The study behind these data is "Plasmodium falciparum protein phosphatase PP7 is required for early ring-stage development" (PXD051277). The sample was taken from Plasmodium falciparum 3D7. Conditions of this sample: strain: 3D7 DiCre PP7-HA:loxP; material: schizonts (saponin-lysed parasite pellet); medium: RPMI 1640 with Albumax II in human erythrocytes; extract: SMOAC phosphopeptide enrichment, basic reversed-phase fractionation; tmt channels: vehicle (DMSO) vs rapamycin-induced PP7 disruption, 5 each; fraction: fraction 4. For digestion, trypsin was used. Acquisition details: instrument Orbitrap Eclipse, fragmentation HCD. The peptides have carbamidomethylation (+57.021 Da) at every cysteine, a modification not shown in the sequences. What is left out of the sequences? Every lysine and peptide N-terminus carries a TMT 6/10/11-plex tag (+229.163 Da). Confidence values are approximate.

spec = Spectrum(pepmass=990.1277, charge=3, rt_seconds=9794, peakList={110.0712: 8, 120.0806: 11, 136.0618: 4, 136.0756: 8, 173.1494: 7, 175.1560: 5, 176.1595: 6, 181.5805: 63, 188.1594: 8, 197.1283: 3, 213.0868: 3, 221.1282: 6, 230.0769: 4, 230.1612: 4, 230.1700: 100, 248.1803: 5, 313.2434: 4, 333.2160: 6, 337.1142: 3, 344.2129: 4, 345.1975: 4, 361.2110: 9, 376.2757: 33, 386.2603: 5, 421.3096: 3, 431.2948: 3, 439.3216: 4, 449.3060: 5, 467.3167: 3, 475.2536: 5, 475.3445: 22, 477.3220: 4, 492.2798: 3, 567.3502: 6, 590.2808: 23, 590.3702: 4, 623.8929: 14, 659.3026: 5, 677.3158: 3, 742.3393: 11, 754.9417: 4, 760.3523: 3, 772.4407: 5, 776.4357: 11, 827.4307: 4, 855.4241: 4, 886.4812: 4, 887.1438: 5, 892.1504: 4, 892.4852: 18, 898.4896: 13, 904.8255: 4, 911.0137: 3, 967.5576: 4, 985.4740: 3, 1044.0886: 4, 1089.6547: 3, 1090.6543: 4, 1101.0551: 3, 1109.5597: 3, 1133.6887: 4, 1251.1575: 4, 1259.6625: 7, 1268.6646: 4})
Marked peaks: no assignments
Leading candidate: none found
Precursor neutral mass: 2967.361 Da